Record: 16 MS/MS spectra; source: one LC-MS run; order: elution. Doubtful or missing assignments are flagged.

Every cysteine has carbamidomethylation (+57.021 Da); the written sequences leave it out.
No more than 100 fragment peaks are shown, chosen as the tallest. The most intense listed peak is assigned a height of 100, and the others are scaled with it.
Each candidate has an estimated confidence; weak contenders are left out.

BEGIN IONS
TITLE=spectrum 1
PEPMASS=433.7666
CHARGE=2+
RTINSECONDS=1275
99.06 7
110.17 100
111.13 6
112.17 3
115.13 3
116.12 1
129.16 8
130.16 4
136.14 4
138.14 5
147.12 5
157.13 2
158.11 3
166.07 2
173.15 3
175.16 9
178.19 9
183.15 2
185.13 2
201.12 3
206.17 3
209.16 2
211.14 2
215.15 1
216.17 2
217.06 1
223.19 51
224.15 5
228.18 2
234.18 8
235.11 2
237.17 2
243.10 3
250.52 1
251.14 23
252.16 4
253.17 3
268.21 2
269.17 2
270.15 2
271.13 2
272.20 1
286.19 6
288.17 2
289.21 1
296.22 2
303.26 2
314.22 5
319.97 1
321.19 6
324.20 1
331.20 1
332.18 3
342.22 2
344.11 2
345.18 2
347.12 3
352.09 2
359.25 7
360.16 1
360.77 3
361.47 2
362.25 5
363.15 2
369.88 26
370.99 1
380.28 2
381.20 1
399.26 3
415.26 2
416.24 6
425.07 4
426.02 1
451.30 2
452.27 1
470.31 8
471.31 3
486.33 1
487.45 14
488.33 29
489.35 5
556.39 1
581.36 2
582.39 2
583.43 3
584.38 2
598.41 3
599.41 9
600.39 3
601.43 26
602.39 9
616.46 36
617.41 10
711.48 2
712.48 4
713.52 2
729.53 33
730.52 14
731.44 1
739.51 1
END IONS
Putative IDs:
  HLEALRK, probability 0.98
Elemental formula: C38H67N13O10
Cleavages seen: 6 of 6
Measured neutral mass: 865.519 Da
Stretches of unproven order: none
Assignments: a2 at 223.19, y5 at 616.46, y6 at 729.53, b2 at 251.14, y4 at 487.45, y6 isotope at 730.52, y5 isotope at 617.41, y5-NH3 at 599.41, y1-H2O at 129.16, b2-NH3 at 234.18, y4-NH3 at 470.31, y3 at 416.24, b3-H2O at 362.25, y1 at 147.12, y6-NH3 at 712.48, y4-NH3 isotope at 471.31, y5-H2O at 598.41, y5-NH3 isotope at 600.39, y2 at 303.26, b4 at 451.30, b3 at 380.28, y6-NH3 isotope at 713.52

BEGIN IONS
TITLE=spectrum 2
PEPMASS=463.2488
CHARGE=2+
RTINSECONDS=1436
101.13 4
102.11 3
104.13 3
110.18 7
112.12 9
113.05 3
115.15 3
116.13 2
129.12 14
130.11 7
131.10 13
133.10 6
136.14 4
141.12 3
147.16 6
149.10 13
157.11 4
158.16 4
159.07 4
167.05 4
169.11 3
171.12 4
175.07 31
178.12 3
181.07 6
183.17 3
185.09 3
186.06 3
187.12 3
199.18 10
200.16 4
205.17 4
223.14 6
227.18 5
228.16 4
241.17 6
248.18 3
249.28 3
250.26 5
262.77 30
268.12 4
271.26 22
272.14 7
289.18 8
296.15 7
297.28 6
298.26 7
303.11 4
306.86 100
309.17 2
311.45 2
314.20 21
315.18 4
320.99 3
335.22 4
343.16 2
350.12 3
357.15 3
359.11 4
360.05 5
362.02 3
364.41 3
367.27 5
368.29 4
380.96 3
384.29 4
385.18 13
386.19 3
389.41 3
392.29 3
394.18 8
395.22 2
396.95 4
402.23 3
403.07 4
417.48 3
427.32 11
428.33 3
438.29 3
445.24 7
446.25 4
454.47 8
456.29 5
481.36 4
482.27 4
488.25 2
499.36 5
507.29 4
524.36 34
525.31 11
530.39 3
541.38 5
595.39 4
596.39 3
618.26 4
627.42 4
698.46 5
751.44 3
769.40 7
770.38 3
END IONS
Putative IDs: not identified
Measured neutral mass: 924.483 Da

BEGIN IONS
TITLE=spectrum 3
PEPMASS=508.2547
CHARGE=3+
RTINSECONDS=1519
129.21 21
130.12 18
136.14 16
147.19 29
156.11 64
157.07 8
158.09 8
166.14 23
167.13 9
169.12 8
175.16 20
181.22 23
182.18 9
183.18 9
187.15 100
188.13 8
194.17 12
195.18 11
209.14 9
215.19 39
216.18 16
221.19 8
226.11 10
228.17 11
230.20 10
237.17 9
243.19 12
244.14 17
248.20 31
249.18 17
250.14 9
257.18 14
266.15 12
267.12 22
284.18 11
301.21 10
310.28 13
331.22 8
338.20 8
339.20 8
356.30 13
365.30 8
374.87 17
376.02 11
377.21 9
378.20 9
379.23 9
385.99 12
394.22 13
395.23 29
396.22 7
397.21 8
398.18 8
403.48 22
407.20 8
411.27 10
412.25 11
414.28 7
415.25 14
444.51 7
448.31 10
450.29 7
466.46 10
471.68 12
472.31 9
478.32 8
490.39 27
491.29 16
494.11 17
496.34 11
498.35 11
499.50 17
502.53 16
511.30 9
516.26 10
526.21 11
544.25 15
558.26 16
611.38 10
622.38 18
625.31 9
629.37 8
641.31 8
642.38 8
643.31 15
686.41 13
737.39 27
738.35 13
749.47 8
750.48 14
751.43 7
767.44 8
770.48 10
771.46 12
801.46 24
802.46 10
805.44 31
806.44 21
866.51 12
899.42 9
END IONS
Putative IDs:
  IENYHVQQVQQH, probability 0.90
Elemental formula: C66H99N21O21
Cleavages seen: 7 of 11
Measured neutral mass: 1521.742 Da
Stretches of unproven order: I1-E2, N3-H5
Assignments: y1 at 156.11, a2 at 215.19, Imm-Y at 136.14, b2 at 243.19, y7 at 866.51, y2 at 284.18, y3 at 412.25, y4 at 511.30, b3-H2O at 339.20, y6 at 767.44, y10++ at 641.31

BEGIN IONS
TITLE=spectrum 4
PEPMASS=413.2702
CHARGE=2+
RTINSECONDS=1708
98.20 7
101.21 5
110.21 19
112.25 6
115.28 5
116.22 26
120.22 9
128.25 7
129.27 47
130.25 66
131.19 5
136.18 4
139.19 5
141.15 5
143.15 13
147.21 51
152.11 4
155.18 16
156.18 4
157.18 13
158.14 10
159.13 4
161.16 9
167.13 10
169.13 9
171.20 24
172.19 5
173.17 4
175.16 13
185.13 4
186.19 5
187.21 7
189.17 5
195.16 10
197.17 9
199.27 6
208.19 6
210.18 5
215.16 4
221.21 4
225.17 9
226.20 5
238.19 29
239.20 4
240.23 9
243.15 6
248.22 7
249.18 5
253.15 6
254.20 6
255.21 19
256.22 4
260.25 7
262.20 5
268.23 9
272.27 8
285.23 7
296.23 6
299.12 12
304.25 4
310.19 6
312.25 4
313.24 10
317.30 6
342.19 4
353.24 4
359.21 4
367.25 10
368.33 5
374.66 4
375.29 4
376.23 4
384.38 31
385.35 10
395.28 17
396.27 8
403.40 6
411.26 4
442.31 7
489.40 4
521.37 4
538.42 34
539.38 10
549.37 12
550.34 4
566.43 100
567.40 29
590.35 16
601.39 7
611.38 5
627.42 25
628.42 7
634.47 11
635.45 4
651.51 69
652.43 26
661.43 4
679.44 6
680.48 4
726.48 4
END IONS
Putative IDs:
  RGVVPGIK, probability 0.30
  something else, probability 0.70
Measured neutral mass: 824.526 Da
Assignments: b6 at 566.43, y1 at 147.21, a1 or y1-H2O at 129.27, b6 isotope at 567.40, b4-NH3 at 395.28, y3-H2O at 299.12, b6-NH3 at 549.37, b3 at 313.24, b2-NH3 at 197.17, a3 at 285.23, y2 at 260.25, b3-NH3 at 296.23, b7 at 679.44, y3 at 317.30, a2 at 186.19, b7-H2O at 661.43, b6-NH3 isotope at 550.34

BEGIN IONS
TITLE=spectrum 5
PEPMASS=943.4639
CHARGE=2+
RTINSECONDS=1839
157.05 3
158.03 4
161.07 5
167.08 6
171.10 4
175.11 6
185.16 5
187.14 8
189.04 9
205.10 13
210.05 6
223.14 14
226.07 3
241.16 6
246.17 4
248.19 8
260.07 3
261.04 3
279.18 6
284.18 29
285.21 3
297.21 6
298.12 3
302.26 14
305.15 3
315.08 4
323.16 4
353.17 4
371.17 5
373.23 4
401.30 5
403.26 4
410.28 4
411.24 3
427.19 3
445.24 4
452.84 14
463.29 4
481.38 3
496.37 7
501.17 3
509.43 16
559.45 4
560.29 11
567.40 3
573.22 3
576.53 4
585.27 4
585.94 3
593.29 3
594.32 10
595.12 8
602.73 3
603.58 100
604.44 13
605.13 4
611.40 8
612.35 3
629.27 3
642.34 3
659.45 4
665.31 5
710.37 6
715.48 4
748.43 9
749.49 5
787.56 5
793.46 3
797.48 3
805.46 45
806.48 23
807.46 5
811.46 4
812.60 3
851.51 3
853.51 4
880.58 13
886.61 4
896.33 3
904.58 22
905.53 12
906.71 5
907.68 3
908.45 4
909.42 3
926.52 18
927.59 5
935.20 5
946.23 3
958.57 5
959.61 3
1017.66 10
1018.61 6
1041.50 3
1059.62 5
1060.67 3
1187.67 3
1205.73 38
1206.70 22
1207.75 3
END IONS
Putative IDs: unidentified
Measured neutral mass: 1884.913 Da

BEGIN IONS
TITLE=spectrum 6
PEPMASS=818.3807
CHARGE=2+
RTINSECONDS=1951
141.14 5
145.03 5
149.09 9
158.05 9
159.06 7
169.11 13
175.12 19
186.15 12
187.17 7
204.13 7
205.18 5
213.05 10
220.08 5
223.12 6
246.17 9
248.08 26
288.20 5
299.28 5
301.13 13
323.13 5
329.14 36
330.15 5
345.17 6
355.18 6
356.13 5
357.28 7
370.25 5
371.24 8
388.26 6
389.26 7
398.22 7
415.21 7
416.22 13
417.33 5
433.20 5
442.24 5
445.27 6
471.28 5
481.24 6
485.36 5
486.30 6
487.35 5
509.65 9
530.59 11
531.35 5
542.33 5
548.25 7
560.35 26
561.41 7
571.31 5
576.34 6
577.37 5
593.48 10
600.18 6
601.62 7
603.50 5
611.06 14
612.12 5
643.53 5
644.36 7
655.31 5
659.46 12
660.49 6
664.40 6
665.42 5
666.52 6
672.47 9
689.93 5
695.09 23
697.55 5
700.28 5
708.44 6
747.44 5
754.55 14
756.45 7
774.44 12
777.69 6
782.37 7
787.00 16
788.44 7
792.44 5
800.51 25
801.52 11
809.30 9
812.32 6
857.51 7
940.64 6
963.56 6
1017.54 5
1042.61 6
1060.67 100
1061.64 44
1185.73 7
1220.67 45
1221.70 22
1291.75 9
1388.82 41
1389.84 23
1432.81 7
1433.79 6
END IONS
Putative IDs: no confident match
Measured neutral mass: 1634.747 Da

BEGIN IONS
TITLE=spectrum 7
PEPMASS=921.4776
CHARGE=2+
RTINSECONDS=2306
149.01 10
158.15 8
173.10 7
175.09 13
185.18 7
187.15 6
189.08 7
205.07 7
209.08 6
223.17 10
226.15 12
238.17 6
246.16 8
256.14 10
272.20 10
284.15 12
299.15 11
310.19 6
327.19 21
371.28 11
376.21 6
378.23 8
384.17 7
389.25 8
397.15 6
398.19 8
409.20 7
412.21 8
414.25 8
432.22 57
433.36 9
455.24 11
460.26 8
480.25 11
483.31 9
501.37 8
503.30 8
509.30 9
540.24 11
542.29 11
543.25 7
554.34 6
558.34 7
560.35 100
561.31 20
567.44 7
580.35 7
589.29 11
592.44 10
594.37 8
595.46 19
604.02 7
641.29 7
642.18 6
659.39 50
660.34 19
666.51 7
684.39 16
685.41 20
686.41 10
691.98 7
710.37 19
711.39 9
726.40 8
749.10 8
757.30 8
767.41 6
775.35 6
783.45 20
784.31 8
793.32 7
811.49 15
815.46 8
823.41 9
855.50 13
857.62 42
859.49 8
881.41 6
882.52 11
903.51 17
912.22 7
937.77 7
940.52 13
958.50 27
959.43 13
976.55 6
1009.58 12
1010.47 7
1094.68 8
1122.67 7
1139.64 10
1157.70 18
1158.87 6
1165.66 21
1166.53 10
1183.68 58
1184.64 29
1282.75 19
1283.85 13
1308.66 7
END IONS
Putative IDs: no peptide assigned
Measured neutral mass: 1840.941 Da

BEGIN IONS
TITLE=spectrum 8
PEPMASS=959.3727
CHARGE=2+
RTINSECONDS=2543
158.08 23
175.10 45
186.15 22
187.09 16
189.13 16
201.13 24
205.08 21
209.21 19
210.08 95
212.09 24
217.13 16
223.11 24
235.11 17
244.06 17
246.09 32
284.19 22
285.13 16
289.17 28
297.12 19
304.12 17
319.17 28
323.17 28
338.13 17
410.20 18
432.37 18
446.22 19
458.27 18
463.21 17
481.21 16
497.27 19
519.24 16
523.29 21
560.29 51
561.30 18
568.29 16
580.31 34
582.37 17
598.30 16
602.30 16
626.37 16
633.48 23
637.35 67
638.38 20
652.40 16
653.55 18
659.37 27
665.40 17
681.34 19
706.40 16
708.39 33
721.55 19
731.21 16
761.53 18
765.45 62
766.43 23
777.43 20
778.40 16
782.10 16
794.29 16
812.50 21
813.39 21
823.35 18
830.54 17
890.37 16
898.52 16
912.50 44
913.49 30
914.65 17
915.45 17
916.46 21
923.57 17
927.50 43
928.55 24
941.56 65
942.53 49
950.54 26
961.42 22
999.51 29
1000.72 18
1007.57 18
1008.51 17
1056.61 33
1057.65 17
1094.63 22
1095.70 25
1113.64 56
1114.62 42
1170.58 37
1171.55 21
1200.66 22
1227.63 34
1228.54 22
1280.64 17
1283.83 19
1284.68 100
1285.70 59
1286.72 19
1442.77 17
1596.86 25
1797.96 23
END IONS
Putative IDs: unidentified
Measured neutral mass: 1916.731 Da

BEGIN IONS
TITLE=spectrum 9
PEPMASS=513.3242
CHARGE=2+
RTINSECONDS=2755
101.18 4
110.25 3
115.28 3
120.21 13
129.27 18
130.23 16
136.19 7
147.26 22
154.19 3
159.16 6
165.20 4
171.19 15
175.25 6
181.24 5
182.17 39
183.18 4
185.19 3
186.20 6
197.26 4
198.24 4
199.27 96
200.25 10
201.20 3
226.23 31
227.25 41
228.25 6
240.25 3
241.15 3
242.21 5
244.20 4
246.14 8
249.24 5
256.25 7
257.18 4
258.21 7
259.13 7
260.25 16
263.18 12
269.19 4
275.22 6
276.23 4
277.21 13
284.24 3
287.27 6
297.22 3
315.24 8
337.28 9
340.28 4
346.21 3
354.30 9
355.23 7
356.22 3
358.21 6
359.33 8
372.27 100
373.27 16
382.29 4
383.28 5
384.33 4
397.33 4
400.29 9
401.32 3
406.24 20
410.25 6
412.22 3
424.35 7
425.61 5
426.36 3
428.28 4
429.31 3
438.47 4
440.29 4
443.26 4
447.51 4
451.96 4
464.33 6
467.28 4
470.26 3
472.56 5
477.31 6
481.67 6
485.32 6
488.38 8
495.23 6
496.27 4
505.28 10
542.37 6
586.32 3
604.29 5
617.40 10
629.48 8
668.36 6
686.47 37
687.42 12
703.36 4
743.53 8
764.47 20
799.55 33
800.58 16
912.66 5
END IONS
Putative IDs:
  LLLGSGLPQK, probability 0.99
Elemental formula: C47H84N12O13
Cleavages seen: 9 of 9
Measured neutral mass: 1024.634 Da
Stretches of unproven order: none
Assignments: y3 at 372.27, a2 at 199.27, b2 at 227.25, y7 at 686.47, y8 at 799.55, y1 at 147.26, y1-H2O at 129.27, y8 isotope at 800.58, y3 isotope at 373.27, y7 isotope at 687.42, y8++ at 400.29, y3-H2O at 354.30, y6 at 629.48, y2-NH3 at 258.21, y2 at 275.22, y5 at 542.37, y4 at 485.32, y9 at 912.66, b3 at 340.28, b4 at 397.33

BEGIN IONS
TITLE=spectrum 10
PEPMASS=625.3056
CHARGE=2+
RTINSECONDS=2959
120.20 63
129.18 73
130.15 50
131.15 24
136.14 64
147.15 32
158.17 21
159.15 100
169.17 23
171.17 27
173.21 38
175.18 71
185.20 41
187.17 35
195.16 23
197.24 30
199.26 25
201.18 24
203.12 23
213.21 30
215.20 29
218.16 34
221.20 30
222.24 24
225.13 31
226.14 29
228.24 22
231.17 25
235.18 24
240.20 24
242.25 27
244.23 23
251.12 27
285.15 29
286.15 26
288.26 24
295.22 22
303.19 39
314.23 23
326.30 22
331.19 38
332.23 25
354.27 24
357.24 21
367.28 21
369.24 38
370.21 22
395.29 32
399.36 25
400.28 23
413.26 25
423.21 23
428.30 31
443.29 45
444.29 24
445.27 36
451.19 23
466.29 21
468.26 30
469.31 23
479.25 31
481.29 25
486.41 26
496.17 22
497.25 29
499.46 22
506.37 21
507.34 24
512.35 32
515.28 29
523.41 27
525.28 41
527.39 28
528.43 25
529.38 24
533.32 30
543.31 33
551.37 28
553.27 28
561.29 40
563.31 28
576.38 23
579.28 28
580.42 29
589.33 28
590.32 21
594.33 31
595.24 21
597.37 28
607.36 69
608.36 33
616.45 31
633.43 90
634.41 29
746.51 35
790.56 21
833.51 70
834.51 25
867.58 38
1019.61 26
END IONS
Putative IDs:
  ETWSIGCLQR, probability 0.99
Elemental formula: C53H84N16O17S
Cleavages seen: 7 of 9
Measured neutral mass: 1248.597 Da
Stretches of unproven order: E1-T2, C7-L8
Assignments: Imm-W at 159.15, y5 at 633.43, y1 at 175.18, y7 at 833.51, y2 at 303.19, y6 at 746.51, precursor-H2O++ at 616.45, b2-H2O at 213.21, y5 isotope at 634.41, y8 at 1019.61, y7 isotope at 834.51, b2 at 231.17, a2 at 203.12, y4 at 576.38, y1-NH3 at 158.17

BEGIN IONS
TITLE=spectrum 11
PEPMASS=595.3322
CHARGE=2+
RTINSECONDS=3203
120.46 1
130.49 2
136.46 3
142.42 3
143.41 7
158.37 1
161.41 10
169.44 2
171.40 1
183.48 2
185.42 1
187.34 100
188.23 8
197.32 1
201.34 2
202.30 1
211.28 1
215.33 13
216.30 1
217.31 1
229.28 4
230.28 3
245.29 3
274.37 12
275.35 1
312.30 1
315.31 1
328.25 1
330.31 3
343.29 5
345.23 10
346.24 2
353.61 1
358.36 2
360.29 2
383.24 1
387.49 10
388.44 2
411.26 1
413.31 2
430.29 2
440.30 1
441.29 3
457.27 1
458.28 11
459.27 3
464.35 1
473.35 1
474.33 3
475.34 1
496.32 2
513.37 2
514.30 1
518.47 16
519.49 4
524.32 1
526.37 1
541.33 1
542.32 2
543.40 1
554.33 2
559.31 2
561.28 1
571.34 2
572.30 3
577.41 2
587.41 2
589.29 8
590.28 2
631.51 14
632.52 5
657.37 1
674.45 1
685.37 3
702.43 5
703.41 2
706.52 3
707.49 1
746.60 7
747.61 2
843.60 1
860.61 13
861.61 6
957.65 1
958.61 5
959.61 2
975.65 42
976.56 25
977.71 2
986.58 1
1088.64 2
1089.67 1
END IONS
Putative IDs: unidentified
Measured neutral mass: 1188.650 Da

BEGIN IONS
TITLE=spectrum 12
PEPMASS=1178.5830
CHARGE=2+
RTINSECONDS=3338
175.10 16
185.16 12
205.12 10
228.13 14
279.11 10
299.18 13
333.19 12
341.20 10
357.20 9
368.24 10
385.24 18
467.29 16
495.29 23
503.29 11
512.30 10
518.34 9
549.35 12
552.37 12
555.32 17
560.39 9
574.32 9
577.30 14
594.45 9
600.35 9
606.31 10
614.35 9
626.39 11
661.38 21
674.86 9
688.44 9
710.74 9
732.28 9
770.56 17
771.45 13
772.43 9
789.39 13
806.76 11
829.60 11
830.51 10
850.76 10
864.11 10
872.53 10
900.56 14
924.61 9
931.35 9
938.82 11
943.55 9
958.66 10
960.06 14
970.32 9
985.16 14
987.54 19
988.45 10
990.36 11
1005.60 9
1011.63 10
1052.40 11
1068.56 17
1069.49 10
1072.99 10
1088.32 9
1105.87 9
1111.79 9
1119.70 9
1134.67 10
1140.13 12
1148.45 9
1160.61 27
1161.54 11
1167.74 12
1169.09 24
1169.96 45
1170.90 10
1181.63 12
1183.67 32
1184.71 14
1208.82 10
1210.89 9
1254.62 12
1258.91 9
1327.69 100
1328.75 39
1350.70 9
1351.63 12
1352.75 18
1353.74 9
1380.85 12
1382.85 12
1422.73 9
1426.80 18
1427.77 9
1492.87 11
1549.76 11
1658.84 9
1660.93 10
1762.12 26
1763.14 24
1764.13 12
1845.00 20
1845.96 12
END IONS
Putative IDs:
  VGIGANPSSFVPQDYYSAQDIK, probability 0.90
Elemental formula: C106H158N26O35
Cleavages seen: 9 of 21
Measured neutral mass: 2355.151 Da
Stretches of unproven order: V1-N6, P7-S8, S9-F10, P12-Q13, Q19-K22
Assignments: y11 at 1327.69, precursor-H2O++ at 1169.96, y11 isotope at 1328.75, b6-NH3 at 495.29, y6 at 661.38, y16 at 1845.00, y8 at 987.54, y12 at 1426.80, b14-NH3 at 1352.75, a4 at 299.18, y16 isotope at 1845.96, b14-H2O at 1351.63, b13 at 1254.62, y4 at 503.29, b6 at 512.30, y8 isotope at 988.45, y14 at 1660.93, b11-H2O at 1011.63, y12 isotope at 1427.77, y5 at 574.32, b14-NH3 isotope at 1353.74

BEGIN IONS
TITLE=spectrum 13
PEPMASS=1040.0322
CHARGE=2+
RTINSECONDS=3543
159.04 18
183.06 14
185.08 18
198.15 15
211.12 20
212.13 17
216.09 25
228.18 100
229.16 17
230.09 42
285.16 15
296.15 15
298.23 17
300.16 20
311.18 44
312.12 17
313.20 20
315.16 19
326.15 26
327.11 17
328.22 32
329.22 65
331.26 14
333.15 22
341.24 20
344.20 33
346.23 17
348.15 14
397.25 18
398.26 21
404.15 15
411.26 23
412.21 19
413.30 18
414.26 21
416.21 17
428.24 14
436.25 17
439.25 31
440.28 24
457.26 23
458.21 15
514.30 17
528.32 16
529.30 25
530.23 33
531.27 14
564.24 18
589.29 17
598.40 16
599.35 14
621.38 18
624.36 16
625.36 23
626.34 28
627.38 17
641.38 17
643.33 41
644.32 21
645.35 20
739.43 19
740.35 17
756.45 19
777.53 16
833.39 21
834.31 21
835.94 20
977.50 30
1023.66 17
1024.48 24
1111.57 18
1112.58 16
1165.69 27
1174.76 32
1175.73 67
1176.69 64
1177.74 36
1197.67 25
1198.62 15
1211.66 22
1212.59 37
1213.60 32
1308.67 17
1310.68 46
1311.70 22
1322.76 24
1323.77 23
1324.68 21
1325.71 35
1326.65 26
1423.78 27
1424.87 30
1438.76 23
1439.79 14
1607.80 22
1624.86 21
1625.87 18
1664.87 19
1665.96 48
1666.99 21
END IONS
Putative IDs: unidentified
Measured neutral mass: 2078.050 Da

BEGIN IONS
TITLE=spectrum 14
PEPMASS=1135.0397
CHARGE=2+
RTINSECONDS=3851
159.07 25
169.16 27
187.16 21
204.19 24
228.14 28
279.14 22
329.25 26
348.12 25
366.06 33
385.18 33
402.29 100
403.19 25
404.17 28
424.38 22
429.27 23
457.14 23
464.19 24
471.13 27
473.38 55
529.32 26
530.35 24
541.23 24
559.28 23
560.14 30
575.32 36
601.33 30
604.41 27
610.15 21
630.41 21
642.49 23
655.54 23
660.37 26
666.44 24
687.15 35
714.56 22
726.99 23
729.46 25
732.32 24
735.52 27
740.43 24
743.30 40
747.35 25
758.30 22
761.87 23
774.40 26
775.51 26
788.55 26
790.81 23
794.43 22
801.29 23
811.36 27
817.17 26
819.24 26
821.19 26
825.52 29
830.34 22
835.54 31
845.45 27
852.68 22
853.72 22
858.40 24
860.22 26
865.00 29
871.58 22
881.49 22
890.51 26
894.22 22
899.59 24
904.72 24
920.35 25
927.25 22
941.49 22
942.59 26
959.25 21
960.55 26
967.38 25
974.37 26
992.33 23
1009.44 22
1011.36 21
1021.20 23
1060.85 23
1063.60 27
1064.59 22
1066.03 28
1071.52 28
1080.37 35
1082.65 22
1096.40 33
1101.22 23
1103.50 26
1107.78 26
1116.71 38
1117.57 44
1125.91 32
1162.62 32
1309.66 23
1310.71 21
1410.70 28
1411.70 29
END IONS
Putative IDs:
  ITGAGGECLTFDQLAMMAPTGK, probability 0.70
  something else, probability 0.30
Measured neutral mass: 2268.065 Da
Assignments: y4 at 402.29, y5 at 473.38, y11 at 1162.62, precursor-H2O++ at 1125.91, y13 isotope at 1411.70, y13 at 1410.70, y6 at 604.41, y7 at 735.52, b10-H2O at 942.59, b10 at 960.55, y4 isotope at 403.19, y2 at 204.19, a6 at 429.27, y12 at 1309.66, b6 at 457.14, y12++ at 655.54, y12 isotope at 1310.71, a2 or y2-NH3 at 187.16

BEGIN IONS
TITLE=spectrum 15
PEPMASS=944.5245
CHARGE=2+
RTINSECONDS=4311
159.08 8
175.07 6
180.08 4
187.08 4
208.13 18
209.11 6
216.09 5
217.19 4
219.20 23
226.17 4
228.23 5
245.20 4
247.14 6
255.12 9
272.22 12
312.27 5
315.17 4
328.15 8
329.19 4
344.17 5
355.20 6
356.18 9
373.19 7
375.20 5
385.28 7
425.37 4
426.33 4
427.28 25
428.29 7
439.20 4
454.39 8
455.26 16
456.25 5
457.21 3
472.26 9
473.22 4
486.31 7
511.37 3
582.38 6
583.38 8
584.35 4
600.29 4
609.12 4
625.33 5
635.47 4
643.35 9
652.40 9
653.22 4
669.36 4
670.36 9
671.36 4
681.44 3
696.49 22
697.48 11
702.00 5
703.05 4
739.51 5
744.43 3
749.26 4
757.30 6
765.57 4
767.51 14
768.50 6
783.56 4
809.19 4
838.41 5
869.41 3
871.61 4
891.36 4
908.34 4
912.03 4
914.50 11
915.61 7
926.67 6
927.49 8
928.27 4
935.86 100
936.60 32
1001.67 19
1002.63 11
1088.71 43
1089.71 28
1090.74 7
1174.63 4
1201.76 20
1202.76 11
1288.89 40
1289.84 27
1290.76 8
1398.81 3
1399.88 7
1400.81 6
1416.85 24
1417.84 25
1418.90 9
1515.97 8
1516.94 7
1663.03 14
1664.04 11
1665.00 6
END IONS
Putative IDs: none found
Measured neutral mass: 1887.034 Da

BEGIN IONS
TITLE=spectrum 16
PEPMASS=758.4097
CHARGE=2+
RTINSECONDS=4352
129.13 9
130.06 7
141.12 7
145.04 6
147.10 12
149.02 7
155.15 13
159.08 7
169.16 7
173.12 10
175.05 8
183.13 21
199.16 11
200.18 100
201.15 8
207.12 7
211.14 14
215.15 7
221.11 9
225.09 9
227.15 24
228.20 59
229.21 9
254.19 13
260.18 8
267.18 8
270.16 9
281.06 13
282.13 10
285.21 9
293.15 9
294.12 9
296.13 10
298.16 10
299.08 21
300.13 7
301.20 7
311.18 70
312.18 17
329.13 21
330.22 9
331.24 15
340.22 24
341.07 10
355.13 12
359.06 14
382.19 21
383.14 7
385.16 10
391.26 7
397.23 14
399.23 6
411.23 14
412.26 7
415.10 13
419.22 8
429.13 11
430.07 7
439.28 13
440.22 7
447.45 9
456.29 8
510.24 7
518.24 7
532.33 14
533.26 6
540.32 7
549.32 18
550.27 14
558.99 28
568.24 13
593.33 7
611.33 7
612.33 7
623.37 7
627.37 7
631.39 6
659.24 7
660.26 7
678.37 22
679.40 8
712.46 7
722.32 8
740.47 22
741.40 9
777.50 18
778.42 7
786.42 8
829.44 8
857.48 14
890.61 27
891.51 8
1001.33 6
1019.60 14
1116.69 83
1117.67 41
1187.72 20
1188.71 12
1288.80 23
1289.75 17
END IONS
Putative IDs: no confident match
Measured neutral mass: 1514.805 Da

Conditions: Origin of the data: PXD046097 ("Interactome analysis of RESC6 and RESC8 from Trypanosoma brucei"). Origin (species): Trypanosoma brucei. Recorded for this sample: strain: procyclic form 29-13; material: mitochondrial extract; extract: streptavidin pulldown of biotinylated proteins; genotype: RESC8-TurboID, RESC14 RNAi. Protease used: trypsin. Note that the data were acquired on Orbitrap Fusion Lumos with HCD fragmentation. Fragment m/z values are accurate only to about 0.5.